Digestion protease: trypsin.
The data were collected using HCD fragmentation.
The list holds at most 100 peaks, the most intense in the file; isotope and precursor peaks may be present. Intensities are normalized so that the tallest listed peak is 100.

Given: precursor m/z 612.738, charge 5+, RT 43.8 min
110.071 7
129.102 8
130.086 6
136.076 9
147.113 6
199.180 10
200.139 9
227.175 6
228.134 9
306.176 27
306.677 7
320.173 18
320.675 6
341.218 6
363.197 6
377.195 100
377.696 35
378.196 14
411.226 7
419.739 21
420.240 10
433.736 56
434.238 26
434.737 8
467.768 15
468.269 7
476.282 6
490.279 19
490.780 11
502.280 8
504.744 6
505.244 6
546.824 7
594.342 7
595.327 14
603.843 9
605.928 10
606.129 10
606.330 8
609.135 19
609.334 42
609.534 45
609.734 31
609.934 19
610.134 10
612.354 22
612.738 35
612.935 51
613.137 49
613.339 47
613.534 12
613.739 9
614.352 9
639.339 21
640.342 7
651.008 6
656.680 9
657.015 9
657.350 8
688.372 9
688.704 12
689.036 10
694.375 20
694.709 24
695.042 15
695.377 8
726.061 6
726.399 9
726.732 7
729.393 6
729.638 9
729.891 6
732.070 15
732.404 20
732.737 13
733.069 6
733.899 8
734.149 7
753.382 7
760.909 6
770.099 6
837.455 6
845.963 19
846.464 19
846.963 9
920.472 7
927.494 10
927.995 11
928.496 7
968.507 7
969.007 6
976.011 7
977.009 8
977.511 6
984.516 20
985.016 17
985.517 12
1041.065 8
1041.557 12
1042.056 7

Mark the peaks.
110.071 [imm H], 129.102 [y1-H2O], 130.086 [y1-NH3], 136.076 [imm Y], 147.113 [y1], 199.180 [int(LL-CO)], 200.139 [int(NL-CO)], 227.175 [int(LL)], 228.134 [int(NL)], 320.173 [b5²⁺], 320.675 [b5²⁺ M+1], 341.218 [int(NLL)], 377.195 [b6²⁺], 377.696 [b6²⁺ M+1], 378.196 [b6²⁺ M+2], 433.736 [b7²⁺], 434.238 [b7²⁺ M+1], 434.737 [b7²⁺ M+2], 490.279 [b8²⁺], 490.780 [b8²⁺ M+1], 502.280 [b4], 546.824 [b9²⁺], 595.327 [b10-NH3²⁺], 603.843 [b10²⁺], 609.135 [precursor-H2O⁵⁺], 609.334 [precursor-NH3⁵⁺], 609.534 [precursor-NH3⁵⁺ M+1], 609.734 [precursor-NH3⁵⁺ M+2], 609.934 [precursor-NH3⁵⁺ M+3], 612.738 [precursor⁵⁺], 612.935 [precursor⁵⁺ M+1], 613.137 [precursor⁵⁺ M+2], 613.339 [precursor⁵⁺ M+3], 639.339 [b5], 640.342 [b5 M+1], 656.680 [y15³⁺], 657.015 [y15³⁺ M+1], 657.350 [y15³⁺ M+2], 694.375 [y16³⁺], 694.709 [y16³⁺ M+1], 695.042 [y16³⁺ M+2], 695.377 [y16³⁺ M+3], 732.070 [y17³⁺], 732.404 [y17³⁺ M+1], 732.737 [y17³⁺ M+2], 733.069 [y17³⁺ M+3], 753.382 [b6], 760.909 [y11²⁺], 837.455 [y13-NH3²⁺], 845.963 [y13²⁺], 846.464 [y13²⁺ M+1], 846.963 [y13²⁺ M+2], 927.494 [y14²⁺], 927.995 [y14²⁺ M+1], 928.496 [y14²⁺ M+2], 976.011 [y15-NH3²⁺], 984.516 [y15²⁺], 985.016 [y15²⁺ M+1], 985.517 [y15²⁺ M+2], 1041.065 [y16²⁺]

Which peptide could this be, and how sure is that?
IRMTHNLLLNYGLYRKMEIYRPHK (prob. 99%)

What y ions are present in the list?
y1, y11, y13, y14, y15, y16 and y17.

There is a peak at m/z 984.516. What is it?
For m/z 984.516, the assignment is y15²⁺: the last 15 residues (NYGLYRKMEIYRPHK), charge 2+.

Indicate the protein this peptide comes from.
Histone deacetylase 1 (HDAC1, Q13547), residues 35 to 58; the same sequence is also encoded elsewhere (other genes: 1).

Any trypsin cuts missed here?
Yes, 3: after R2, R15 and K16.